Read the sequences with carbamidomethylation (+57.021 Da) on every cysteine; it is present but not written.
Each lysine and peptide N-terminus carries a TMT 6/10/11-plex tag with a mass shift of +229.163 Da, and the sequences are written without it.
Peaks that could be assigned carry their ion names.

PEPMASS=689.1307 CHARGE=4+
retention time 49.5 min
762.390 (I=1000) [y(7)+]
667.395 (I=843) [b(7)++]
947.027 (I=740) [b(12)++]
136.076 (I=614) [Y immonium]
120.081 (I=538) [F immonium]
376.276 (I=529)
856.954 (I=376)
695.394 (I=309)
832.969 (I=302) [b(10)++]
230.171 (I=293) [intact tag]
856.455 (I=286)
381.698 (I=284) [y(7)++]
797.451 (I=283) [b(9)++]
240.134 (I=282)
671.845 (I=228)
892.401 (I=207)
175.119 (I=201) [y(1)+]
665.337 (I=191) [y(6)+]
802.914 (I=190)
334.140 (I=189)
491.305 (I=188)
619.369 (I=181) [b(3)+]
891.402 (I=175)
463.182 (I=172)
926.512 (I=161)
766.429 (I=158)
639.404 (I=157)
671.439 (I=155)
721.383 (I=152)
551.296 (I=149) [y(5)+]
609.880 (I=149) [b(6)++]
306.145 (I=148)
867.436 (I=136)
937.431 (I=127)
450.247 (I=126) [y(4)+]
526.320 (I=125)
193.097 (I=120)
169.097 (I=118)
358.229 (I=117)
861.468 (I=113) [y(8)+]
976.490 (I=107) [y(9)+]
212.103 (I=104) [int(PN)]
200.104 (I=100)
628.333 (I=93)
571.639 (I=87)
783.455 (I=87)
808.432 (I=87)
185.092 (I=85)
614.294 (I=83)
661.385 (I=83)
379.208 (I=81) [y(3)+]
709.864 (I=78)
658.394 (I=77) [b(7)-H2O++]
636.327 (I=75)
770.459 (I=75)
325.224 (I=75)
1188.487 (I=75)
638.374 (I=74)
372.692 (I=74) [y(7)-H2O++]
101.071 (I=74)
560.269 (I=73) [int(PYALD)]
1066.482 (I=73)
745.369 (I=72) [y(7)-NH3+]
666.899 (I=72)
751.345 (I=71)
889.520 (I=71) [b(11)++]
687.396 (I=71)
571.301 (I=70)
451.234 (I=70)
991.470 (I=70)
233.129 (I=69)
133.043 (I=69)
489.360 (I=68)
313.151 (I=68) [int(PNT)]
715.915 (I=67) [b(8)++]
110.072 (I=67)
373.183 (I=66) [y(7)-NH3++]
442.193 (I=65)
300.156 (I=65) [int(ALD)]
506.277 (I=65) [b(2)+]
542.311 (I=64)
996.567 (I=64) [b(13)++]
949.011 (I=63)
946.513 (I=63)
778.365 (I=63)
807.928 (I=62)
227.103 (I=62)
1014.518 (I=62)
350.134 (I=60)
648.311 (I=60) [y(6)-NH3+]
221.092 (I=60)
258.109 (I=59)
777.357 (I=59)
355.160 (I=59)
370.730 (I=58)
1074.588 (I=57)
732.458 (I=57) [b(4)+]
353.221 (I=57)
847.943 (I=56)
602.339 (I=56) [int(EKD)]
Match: FELLEKDPYALDVPNTAFGR
Certainty: 99%
Modified residues: only the fixed ones
Formula: C122[13C]8H199N27[15N]2O36
Error: +3.5 ppm
Intensity explained: 48%
Bond coverage: 16 of 19
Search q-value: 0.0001
Species: Rattus norvegicus
Neutral mass: 2752.494 Da

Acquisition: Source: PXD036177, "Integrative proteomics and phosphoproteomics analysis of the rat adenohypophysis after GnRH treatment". Species: Rattus norvegicus. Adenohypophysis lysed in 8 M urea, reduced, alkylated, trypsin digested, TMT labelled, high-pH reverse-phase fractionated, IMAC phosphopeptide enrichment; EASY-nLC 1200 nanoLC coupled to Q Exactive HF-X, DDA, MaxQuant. Experimental condition: material: adenohypophysis; multiplexed conditions: negative control and GnRH (gonadorelin) treated. Cleaved with trypsin. Fragmentation = HCD.